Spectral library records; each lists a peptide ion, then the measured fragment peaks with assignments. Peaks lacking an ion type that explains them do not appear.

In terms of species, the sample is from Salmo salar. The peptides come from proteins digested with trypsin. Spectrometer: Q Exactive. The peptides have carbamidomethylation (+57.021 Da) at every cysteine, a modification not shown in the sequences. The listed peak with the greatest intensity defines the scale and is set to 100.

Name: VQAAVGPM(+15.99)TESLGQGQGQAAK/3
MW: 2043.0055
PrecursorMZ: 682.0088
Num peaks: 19
211.107 29 b2-17
218.149 29 y2
228.134 92 b2
242.150 20 int AAV
289.186 28 y3
299.171 63 b3
325.186 17 int AVGP
342.214 16 a4
370.207 59 b4
403.164 17 int GPM(+15.99)T
469.280 40 b5
474.268 43 y5
526.298 22 b6
659.346 92 y7
770.378 33 b8
827.403 22 y9-17
844.426 100 y9
1044.534 35 y11
1045.539 40 y11 iso1
Est. probability: 99%

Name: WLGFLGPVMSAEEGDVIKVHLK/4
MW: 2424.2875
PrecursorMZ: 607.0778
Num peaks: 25
159.092 100 Imm-W
169.133 54 int PV-28
197.129 31 int PV
251.150 28 int HL
260.197 32 y2
272.175 53 a2
300.170 26 b2
397.255 63 y3
478.313 29 y4-18
496.323 48 y4
504.814 30 y9^2+
569.333 39 y10^2+
624.420 52 y5
633.858 33 y11^2+
646.370 35 a6
669.372 30 y12^2+
669.874 39 y12^2+ iso1
674.366 88 b6
712.890 57 y13^2+
737.501 48 y6
778.411 40 y14^2+
836.567 42 y7
870.480 30 b8
1008.628 56 y9
1137.658 39 y10
Est. probability: 99%

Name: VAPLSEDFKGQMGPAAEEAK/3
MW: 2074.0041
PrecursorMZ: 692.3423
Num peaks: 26
171.113 19 b2
183.149 100 int PL-28
201.123 11 y2-17
211.144 39 int PL
218.150 30 y2
276.170 13 int FK
298.176 14 int PLS
329.181 17 y3-18
332.108 30 int SED
347.193 11 y3
476.235 15 y4
542.247 20 int PLSED
547.271 17 y5
608.804 15 y12^2+
618.309 8 y6
635.641 15 y18^3+
682.338 20 y13^2+
715.362 38 y7
739.852 13 y14^2+
772.382 66 y8
847.888 63 y16^2+
903.426 40 y9
904.428 41 y17^2+
1071.486 8 y11-17
1088.504 65 y11
1216.604 11 y12
Est. probability: 99%

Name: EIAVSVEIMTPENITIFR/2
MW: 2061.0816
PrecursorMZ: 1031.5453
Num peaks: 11
175.119 24 y1
215.139 41 a2
243.134 48 b2
296.161 16 b3-18
314.172 44 b3
482.260 43 b5-18
989.542 100 y8
1090.588 69 y9
1221.635 89 y10
1334.708 42 y11
1463.758 54 y12
Est. probability: 99%

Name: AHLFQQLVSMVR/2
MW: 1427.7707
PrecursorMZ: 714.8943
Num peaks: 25
175.119 13 y1
181.109 17 a2
209.104 100 b2
304.177 8 b3-18
322.188 52 b3
404.193 3 int FQQ
441.259 3 a4
469.256 5 b4
492.261 12 y4
517.279 2 int LFQQ
591.329 9 y5
597.315 2 b5
697.375 6 a6
704.414 13 y6
725.376 4 b6
815.442 3 y7-17
832.471 20 y7
838.456 3 b7
942.518 3 y8-18
943.507 7 y8-17
960.529 27 y8
1090.580 4 y9-17
1107.599 64 y9
1203.663 5 y10-17
1220.684 56 y10
Est. probability: 99%